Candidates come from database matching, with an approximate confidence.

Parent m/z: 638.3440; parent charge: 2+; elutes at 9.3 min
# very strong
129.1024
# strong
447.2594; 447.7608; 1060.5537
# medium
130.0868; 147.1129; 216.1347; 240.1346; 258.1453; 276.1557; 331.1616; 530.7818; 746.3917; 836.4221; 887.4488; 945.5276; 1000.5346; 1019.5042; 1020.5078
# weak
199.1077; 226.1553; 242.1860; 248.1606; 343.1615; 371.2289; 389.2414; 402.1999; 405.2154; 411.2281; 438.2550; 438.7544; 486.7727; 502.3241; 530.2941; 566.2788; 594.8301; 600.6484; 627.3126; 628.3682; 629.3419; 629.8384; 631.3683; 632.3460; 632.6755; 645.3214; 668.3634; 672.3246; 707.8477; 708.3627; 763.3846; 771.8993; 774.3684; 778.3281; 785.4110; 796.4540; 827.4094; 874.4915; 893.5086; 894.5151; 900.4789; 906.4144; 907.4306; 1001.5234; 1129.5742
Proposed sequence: SKDAKDELIEK (confidence 99%)
Molecular formula: C54H94N14O21 | Calculated monoisotopic mass: 1274.6718 Da | Mass error: +1.3 ppm | Share of listed intensity explained: 52% | Backbone bonds with an ion: 10 of 10 | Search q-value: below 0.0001 | Measured neutral mass: 1274.673 Da | Order taken from the database: none
Peak assignments: y1-H2O (129.1024), y1-NH3 (130.0868), y1 (147.1129), b2-NH3 (199.1077), b2 (216.1347), y2-H2O (258.1453), y2 (276.1557), b3 (331.1616), y3-H2O (371.2289), y3 (389.2414), b4 (402.1999), y4 (502.3241), b5 (530.2941), y9++ (530.7818), y10++ (594.8301), b6-H2O (627.3126), parent-H2O++ (629.3419), parent-H2O++ iso1 (629.8384), y5 (631.3683), b6 (645.3214), y6 (746.3917), b7 (774.3684), y7 (874.4915), b8 (887.4488), y8 (945.5276), b9 (1000.5346), y9 (1060.5537), b10 (1129.5742)

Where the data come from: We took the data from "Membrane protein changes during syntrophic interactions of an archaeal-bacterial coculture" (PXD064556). Organisms in this study: Nitratidesulfovibrio vulgaris str. Hildenborough and Methanococcus maripaludis S2. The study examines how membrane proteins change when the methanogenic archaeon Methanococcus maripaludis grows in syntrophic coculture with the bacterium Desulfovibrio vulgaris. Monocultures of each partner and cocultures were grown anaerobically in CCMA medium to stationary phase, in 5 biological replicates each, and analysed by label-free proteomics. Conditions of this sample: treatment: monoculture; material: whole cells; medium: CCMA medium, anaerobic, 37 °C; time: stationary phase. Proteins were digested with trypsin. The measurements used Orbitrap Exploris 480 as the mass spectrometer and HCD for fragmentation.